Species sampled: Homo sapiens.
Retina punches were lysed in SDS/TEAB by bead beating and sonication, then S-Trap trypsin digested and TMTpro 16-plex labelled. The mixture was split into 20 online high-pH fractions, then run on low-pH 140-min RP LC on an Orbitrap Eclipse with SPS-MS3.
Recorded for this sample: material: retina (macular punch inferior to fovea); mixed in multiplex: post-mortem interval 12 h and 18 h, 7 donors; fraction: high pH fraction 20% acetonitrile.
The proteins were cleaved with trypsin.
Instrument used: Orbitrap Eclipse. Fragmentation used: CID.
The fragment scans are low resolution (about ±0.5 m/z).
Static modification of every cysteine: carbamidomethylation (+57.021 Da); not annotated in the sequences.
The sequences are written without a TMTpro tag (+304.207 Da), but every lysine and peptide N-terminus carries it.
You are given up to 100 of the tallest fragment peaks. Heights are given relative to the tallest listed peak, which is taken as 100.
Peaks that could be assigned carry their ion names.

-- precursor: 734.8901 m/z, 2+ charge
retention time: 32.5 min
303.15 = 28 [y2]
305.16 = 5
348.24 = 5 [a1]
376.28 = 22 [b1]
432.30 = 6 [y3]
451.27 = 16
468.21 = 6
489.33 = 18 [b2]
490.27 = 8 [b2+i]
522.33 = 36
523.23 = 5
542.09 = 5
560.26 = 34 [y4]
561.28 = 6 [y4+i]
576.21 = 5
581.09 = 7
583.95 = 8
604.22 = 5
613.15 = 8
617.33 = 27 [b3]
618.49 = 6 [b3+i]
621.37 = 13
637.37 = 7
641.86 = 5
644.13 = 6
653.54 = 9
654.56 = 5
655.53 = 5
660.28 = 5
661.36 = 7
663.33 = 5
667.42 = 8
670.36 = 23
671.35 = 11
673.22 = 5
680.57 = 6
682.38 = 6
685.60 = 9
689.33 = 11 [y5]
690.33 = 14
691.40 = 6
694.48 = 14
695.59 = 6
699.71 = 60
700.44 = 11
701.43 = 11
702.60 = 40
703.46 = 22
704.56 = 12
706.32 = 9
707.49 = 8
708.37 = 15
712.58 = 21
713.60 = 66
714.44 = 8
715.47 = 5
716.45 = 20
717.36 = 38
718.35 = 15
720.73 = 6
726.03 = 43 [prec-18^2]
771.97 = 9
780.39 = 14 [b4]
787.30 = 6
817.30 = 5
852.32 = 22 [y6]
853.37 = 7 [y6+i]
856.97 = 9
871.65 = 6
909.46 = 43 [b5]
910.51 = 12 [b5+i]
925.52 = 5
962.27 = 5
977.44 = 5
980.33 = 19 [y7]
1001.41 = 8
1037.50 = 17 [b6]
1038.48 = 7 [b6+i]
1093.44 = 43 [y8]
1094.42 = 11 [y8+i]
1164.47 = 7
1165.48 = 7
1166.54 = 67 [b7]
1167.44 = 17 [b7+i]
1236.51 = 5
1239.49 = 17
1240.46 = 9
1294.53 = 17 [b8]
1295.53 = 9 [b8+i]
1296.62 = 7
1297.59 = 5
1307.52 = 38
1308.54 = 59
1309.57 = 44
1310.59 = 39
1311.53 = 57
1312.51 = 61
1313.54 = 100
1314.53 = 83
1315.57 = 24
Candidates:
* ALQYEQEQR	very high
Mods: only the fixed ones
Calculated monoisotopic mass: 1467.7642 Da
Precursor error: +1.0 ppm
Bond coverage: 8 of 8
Protein: Oxysterol-binding protein 2 (OSBP2, Q969R2)
Protein's organism: Homo sapiens